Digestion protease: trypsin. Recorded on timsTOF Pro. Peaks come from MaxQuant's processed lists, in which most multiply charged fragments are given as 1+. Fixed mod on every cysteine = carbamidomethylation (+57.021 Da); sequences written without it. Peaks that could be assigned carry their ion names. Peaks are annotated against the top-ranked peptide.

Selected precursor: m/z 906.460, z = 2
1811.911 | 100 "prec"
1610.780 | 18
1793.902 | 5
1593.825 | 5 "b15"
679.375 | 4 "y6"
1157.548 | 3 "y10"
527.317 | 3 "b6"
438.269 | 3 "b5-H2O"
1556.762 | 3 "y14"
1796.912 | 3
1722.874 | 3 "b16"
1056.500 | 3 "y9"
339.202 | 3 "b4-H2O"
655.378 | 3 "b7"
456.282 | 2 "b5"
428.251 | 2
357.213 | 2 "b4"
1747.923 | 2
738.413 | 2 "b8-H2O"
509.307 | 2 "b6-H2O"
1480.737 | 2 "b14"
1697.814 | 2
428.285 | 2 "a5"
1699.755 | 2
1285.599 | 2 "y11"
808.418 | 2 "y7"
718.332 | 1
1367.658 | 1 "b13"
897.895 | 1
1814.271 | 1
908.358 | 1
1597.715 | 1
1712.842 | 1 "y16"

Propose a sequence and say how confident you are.
VGVTVAQTTM[+15.9949]EPHLLEA (prob. 99%)

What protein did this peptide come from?
Glutamine--tRNA ligase (Qars1, Q8BML9), residues 539 to 555.

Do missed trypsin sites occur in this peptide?
None.